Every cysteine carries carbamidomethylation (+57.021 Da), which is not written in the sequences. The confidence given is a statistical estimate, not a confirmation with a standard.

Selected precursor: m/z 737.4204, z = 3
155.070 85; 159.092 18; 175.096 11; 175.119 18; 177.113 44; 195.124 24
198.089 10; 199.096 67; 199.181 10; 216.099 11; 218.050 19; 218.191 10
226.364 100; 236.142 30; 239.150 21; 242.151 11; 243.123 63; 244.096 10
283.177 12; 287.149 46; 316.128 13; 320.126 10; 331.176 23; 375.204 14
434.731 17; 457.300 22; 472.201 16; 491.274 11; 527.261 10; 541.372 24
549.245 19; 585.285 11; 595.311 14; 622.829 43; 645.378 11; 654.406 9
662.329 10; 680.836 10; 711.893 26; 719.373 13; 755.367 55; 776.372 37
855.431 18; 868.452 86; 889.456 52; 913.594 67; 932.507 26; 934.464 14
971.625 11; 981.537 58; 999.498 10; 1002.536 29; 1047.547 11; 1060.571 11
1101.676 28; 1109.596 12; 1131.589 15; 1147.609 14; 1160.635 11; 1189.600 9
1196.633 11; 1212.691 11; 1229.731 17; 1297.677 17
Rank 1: SRPADLDLIQSTPFKPLALK (strong)
Modified residues: none; Chemical formula: C101H168N26O29; Precursor mass error: -3.5 ppm; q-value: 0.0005; Observed mass: 2209.239 Da; Termini: one end was not made by the enzyme; Residues whose order the peaks leave open: S1-D5, L6-D7, P13-K15, P16-K20
Ions assigned:
155.070 85 unassigned; 159.092 18 unassigned; 175.096 11 unassigned; 175.119 18 unassigned; 177.113 44 unassigned; 195.124 24 unassigned
198.089 10 unassigned; 199.096 67 unassigned; 199.181 10 unassigned; 216.099 11 unassigned; 218.050 19 unassigned; 218.191 10 unassigned
226.364 100 unassigned; 236.142 30 unassigned; 239.150 21 unassigned; 242.151 11 unassigned; 243.123 63 unassigned; 244.096 10 unassigned
283.177 12 unassigned; 287.149 46 unassigned; 316.128 13 unassigned; 320.126 10 unassigned; 331.176 23 unassigned; 375.204 14 unassigned
434.731 17 b8^2; 457.300 22 y8^2; 472.201 16 unassigned; 491.274 11 b9^2; 527.261 10 b5; 541.372 24 y5
549.245 19 unassigned; 585.285 11 unassigned; 595.311 14 unassigned; 622.829 43 unassigned; 645.378 11 unassigned; 654.406 9 unassigned
662.329 10 unassigned; 680.836 10 unassigned; 711.893 26 unassigned; 719.373 13 unassigned; 755.367 55 b7; 776.372 37 unassigned
855.431 18 unassigned; 868.452 86 b8; 889.456 52 unassigned; 913.594 67 y8; 932.507 26 unassigned; 934.464 14 unassigned
971.625 11 unassigned; 981.537 58 b9; 999.498 10 unassigned; 1002.536 29 unassigned; 1047.547 11 unassigned; 1060.571 11 unassigned
1101.676 28 y10; 1109.596 12 b10; 1131.589 15 unassigned; 1147.609 14 unassigned; 1160.635 11 unassigned; 1189.600 9 unassigned
1196.633 11 b11; 1212.691 11 y11-17; 1229.731 17 y11; 1297.677 17 b12

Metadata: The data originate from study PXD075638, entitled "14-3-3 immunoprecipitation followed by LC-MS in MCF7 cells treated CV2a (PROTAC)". Material from Homo sapiens was analysed. The study tests whether a molecular glue-based PROTAC (CV2a), linking a 14-3-3/ERα stabilizer to a VHL ligand, stabilizes the 14-3-3/ERα complex in cells. MCF7 cells were treated with vehicle (DMSO) or 10 µM CV2a for 6 or 24 h, and endogenous 14-3-3 was immunoprecipitated and its interactors were profiled by label-free LC-MS/MS. The sample: strain: MCF7; material: cells; extract: pan-14-3-3 immunoprecipitation. The protein sample was treated with trypsin for digestion. Spectra were acquired by HCD fragmentation; the instrument was Orbitrap Exploris 480.